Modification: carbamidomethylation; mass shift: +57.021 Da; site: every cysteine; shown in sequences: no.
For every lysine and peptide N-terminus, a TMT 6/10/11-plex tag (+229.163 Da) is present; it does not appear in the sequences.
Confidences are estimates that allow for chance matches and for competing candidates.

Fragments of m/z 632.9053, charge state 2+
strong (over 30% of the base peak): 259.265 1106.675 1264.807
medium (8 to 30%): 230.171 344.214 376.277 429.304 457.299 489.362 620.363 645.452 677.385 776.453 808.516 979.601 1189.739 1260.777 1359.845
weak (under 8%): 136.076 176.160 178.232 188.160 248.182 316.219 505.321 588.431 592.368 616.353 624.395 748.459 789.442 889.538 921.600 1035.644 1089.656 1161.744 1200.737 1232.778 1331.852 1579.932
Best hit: NLYGVLK
Certainty: 0.90
Could also be: NIYGVIK - 0.10
The I/L forms fit the peaks equally well.
Modified residues: only the fixed ones
Molecular formula: C54[13C]8H103N11[15N]2O14
Calculated mass: 1263.7957 Da
Error: +0.3 ppm
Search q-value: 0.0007
Observed mass: 1263.796 Da
Peak labels for the leading candidate:
136.08 → Y immonium
230.17 → cleaved tag
316.22 → a1+
344.21 → b1+
376.28 → y1+
429.30 → a2+
457.30 → b2+
489.36 → y2+
588.43 → y3+
592.37 → a3+
620.36 → b3+
624.40 → prec-NH3++
645.45 → y4+
677.39 → b4+
748.46 → a5+
776.45 → b5+
808.52 → y5+
889.54 → b6+
921.60 → y6+
1264.81 → prec+

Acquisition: The sample under study is from Bacillus subtilis PY79. Digestion: trypsin. Acquisition instrument: Orbitrap Fusion.